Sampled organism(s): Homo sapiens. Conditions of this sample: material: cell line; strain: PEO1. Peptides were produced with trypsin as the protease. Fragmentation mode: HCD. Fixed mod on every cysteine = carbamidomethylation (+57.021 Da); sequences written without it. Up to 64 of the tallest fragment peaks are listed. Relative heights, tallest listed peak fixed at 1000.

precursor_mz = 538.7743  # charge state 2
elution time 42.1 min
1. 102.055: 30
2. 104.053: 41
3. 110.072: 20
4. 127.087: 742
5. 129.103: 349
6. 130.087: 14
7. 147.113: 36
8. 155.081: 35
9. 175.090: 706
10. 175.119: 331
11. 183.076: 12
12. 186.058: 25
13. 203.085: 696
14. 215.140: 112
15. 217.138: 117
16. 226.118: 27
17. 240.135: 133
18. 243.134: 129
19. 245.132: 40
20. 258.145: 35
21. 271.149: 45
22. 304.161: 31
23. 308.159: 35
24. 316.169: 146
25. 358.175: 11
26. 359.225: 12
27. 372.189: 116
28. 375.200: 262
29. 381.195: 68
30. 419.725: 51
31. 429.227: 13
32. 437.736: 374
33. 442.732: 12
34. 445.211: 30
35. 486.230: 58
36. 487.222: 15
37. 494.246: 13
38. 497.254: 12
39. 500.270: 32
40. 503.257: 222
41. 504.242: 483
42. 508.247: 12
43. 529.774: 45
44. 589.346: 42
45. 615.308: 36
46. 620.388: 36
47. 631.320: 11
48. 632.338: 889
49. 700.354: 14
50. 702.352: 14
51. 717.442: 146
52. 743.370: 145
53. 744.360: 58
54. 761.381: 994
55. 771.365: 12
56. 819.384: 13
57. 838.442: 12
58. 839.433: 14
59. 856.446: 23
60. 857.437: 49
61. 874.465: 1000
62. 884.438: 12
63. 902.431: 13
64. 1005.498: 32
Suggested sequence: AMLEKEAER
Confidence: 99%
Other candidates: nothing close
Mods: none; Monoisotopic mass: 1075.5332 Da; Precursor error: +0.8 ppm; Matched intensity: 81%; Cleavages seen: 8 of 8; Measured neutral mass: 1075.534 Da; Stretches of unproven order: none
Annotation:
102.055 imm(E)
104.053 imm(M)
175.090 a2+
175.119 y1+
203.085 b2+
215.140 LE-CO internal
217.138 ML-CO internal
240.135 EK-H2O internal
243.134 LE internal
245.132 ML internal
258.145 EK internal
304.161 y2+
308.159 y5-NH3++
316.169 b3+
358.175 y3-NH3+
372.189 y6-H2O++
375.200 y3+
381.195 y6++
429.227 y7-NH3++
437.736 y7++
445.211 b4+
486.230 y4-H2O+
494.246 y8-H2O++
500.270 LEKE internal
503.257 y8++
504.242 y4+
529.774 prec-H2O++
615.308 y5-NH3+
632.338 y5+
702.352 b6+
743.370 y6-H2O+
744.360 y6-NH3+
761.381 y6+
856.446 y7-H2O+
857.437 y7-NH3+
874.465 y7+
902.431 b8+
1005.498 y8+